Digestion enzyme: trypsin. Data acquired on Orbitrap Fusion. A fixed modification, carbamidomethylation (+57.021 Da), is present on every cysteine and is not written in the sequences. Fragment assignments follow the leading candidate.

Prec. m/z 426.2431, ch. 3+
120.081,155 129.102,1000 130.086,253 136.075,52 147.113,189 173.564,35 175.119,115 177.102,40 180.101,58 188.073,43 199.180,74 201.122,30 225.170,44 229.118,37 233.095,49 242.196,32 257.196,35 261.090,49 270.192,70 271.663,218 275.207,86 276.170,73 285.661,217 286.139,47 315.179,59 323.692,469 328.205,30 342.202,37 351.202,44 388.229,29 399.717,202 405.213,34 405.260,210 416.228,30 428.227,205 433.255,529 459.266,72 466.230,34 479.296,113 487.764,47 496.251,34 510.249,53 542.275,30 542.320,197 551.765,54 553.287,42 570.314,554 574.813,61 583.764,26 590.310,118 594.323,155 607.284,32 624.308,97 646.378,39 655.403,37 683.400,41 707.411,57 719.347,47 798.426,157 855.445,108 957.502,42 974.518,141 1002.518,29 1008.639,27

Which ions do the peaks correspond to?
mz,ion
147.113,y1
275.207,y2
479.296,y4
594.323,y5
707.411,y6
270.192,b2
433.255,b3
570.314,b4
285.661,b4(2+)
683.400,b5
342.202,b5(2+)
798.426,b6
399.717,b6(2+)
855.445,b7
428.227,b7(2+)
1002.518,b8
129.102,y1-18
130.086,y1-17
257.196,y2-18
416.228,b3-17
553.287,b4-17
242.196,a2
405.260,a3
542.320,a4
655.403,a5
974.518,a8
201.122,LD-28 internal
229.118,LD internal
276.170,FK internal
286.139,LDG internal
120.081,imm F
136.075,imm Y

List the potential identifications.
RLYHLDGFKK, probability 99%

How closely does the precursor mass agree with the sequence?
Calculated m/z: 426.2435; error: -1.0 ppm.

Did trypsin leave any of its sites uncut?
Yes, 2; the enzyme did not cut after R1 and K9.